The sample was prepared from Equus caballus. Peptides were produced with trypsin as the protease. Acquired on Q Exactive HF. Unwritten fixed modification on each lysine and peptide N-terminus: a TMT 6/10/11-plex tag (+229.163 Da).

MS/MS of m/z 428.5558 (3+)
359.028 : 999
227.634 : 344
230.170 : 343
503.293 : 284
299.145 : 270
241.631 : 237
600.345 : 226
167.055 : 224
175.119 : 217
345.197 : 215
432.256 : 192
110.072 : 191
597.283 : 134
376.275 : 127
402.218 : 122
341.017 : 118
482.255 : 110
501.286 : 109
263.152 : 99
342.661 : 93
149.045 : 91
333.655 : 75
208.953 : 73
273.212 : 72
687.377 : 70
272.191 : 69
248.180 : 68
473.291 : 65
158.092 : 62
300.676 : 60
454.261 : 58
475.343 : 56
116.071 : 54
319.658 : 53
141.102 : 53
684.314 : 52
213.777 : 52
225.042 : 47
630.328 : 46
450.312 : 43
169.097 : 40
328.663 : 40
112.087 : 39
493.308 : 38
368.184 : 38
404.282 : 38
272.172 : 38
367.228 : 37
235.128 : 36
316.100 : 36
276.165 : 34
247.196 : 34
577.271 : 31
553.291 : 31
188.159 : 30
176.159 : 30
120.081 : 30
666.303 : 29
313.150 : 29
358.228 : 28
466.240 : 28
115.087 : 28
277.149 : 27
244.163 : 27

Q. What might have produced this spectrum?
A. DHDSPAGSIR [0.99]

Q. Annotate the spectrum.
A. 175.119 [y_1]; 432.256 [y_4]; 503.293 [y_5]; 600.345 [y_6]; 300.676 [y_6++]; 687.377 [y_7]; 345.197 [b_1]; 482.255 [b_2]; 241.631 [b_2++]; 597.283 [b_3]; 299.145 [b_3++]; 684.314 [b_4]; 342.661 [b_4++]; 158.092 [y_1-NH3]; 666.303 [b_4-H2O]; 333.655 [b_4-H2O++]; 454.261 [a_2]; 313.150 [int(SPAG)]; 110.072 [H immonium]; 112.087 [R-NH3 immonium]; 230.170 [intact tag]